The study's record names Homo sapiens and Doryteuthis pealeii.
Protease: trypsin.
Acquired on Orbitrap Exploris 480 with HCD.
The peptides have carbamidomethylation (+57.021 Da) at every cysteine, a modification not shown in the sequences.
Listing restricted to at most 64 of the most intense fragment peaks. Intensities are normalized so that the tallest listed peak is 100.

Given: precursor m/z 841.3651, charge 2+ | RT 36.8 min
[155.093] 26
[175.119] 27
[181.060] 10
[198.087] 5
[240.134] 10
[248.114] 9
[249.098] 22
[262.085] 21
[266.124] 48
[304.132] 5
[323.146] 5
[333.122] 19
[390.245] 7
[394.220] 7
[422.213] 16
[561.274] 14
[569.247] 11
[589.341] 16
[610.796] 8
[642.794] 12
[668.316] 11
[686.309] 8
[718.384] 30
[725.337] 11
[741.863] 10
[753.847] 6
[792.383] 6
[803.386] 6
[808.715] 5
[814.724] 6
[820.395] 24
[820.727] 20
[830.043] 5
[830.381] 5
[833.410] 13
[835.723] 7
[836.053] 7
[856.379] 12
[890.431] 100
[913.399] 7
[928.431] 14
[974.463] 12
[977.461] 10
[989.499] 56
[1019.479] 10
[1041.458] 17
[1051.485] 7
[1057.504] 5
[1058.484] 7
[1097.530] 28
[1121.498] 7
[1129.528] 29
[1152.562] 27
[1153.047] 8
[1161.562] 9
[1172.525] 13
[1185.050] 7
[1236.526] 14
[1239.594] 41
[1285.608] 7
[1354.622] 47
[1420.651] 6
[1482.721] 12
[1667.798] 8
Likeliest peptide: NM[Oxidation]AIDM[Oxidation]GNEIGSQNR
Confidence: good
Elemental formula: C64H108N22O27S2 | Calculated mass: 1680.7196 Da | Mass error: -2.3 ppm | Share of listed intensity explained: 15% | Bonds covered: 7 of 14 | From protein: Synaptosomal-associated protein (Q8T3S4) | Protein positions: 169-183 | Measured neutral mass: 1680.716 Da | Order not shown by the fragments: N1-M2, G7-I10, G11-N14
Matched peaks:
175.119 y1
198.087 b2-CH4SO
262.085 b2
333.122 b3
561.274 y5
974.463 y9
1057.504 y10-CH4SO
1121.498 y10
1172.525 y11-CH4SO
1236.526 y11
1285.608 y12-CH4SO
1420.651 y13
Another precursor seems to contribute: HQGVM[Oxidation]VGMGQKDSYVGDEAQSKR/3 at m/z 841.73, with b2 266.124, b3 323.146, y3 390.245, b4 422.213, b5 569.247, y5 589.341, b6 668.316, y6 718.384, b7 725.337, y7 833.410, b8 856.379, y8 890.431, b9 913.399, y9 989.499, b10 1041.458, y10 1152.562, y11 1239.594, y12 1354.622, y13 1482.721, y15 1667.798